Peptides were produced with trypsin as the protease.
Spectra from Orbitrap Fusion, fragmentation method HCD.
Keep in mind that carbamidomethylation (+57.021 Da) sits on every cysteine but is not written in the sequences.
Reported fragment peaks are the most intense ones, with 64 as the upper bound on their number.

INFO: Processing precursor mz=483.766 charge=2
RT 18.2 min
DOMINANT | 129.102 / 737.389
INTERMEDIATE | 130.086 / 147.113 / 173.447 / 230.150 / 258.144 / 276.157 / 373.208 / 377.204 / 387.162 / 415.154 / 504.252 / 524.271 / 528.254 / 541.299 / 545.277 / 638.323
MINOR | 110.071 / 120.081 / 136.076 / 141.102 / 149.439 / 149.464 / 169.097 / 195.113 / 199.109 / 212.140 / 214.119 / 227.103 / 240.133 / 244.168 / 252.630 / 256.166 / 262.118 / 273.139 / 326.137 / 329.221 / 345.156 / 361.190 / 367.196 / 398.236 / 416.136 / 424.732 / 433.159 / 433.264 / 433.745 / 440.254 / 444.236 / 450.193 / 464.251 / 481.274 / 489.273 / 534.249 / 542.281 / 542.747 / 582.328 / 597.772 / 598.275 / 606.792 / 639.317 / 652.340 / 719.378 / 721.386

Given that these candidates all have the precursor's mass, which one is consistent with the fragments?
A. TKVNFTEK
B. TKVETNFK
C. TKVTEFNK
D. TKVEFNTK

A; TKVNFTEK. How many b and y ions match? 8 for A, 5 for B, 5 for C and 6 for D.

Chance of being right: 99%
Fragment assignments: 147.113 (y(1)), 276.157 (y(2)), 377.204 (y(3)), 524.271 (y(4)), 638.323 (y(5)), 737.389 (y(6)), 230.150 (b(2)), 329.221 (b(3)), 129.102 (y(1)-H2O), 130.086 (y(1)-NH3), 258.144 (y(2)-H2O), 719.378 (y(6)-H2O), 424.732 (y(7)-NH3 2+), 212.140 (b(2)-H2O), 361.190 (VNF internal), 120.081 (imm F)